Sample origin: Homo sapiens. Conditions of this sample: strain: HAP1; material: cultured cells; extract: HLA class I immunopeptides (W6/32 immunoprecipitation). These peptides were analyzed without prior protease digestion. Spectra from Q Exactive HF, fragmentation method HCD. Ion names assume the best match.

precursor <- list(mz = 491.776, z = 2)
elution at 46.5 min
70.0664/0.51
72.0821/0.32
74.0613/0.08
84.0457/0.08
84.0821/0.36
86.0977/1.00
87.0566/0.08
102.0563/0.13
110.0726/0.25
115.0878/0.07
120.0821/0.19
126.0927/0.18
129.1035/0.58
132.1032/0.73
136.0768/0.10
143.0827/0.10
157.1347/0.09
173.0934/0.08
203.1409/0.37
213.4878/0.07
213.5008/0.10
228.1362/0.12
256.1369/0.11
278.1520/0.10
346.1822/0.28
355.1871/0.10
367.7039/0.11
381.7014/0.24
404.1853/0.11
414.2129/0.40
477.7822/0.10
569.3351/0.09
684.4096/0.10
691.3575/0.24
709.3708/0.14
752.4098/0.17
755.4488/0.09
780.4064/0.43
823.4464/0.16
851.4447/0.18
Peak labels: Imm-P (70.0664), Imm-T (74.0613), Imm-E-H2O (84.0457), Imm-L/I (86.0977), Imm-E (102.0563), int(AA-CO) (115.0878), y1 (132.1032), int(AA) (143.0827), int(TA) (173.0934), y2 (203.1409), b4²⁺ (256.1369), b6-H2O²⁺ (346.1822), b6²⁺ (355.1871), b7-H2O²⁺ (381.7014), b3 (414.2129), y6 (569.3351), b6-H2O (691.3575), b6 (709.3708), a7 (752.4098), b7 (780.4064), a8 (823.4464), b8 (851.4447)
Putative peptide: REQPPTAAL - very high, 99%
Calculated mass: 981.5243 Da
Share of listed intensity explained: 65%
Backbone bonds with an ion: 5 of 8
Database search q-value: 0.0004
Protein: Ewing's tumor-associated antigen 1 (ETAA1, Q9NY74)
Species: Homo sapiens
Order not shown by the fragments: R1-Q3, P5-T6